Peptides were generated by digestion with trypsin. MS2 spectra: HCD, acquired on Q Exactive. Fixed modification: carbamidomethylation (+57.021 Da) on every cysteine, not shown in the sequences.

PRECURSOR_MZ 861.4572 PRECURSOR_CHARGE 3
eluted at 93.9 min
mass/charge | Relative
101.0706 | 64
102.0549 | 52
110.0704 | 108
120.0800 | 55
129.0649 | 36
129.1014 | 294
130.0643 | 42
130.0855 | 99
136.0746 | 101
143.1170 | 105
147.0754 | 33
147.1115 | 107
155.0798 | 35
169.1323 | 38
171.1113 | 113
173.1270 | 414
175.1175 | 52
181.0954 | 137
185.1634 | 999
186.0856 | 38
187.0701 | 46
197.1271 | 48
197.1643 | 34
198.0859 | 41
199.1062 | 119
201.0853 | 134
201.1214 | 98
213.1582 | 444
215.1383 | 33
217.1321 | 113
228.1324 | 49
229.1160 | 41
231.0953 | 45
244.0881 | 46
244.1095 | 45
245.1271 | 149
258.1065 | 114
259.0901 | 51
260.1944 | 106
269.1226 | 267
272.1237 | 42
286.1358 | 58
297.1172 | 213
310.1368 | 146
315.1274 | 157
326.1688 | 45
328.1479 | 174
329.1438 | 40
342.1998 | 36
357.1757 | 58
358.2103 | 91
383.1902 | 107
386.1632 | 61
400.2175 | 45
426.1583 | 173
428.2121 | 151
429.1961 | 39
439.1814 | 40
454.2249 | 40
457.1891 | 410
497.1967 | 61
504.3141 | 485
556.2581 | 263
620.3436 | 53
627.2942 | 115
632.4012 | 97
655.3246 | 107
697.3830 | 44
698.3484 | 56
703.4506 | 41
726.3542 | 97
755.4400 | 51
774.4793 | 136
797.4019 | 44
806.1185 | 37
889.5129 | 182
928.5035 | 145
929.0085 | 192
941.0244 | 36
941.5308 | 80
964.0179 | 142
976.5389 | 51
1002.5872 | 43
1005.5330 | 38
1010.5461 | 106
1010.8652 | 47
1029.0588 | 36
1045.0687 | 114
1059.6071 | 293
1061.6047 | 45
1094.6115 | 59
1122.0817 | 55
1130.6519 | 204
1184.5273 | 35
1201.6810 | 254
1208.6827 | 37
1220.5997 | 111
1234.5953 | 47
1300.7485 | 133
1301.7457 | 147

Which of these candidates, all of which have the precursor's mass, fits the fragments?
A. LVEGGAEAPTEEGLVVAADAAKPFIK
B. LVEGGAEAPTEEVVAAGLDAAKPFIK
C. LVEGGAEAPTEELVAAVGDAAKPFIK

B, that is, LVEGGAEAPTEEVVAAGLDAAKPFIK.

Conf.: near certain
What each peak is: {"147.11": "y1", "260.19": "y2", "504.31": "y4", "632.40": "y5", "703.45": "y6", "774.48": "y7", "889.51": "y8", "1002.59": "y9", "1059.61": "y10", "1130.65": "y11", "1201.68": "y12", "1300.75": "y13", "928.50": "y18^2", "964.02": "y19^2", "213.16": "b2", "342.20": "b3", "129.10": "y1-H2O", "130.09": "y1-NH3", "185.16": "a2", "186.09": "GGA internal", "244.09": "EGG internal", "258.11": "GAE internal", "272.12": "AEA internal", "286.14": "VEG internal", "310.14": "PTE-H2O internal", "315.13": "EGGA internal", "328.15": "PTE internal", "329.14": "GAEA internal", "357.18": "AGLD internal", "358.21": "PFI internal", "457.19": "PTEE internal", "556.26": "PTEEV internal", "655.32": "PTEEVV internal", "102.05": "imm E", "120.08": "imm F", "929.01": "y18^2 isotope", "1301.75": "y13 isotope"}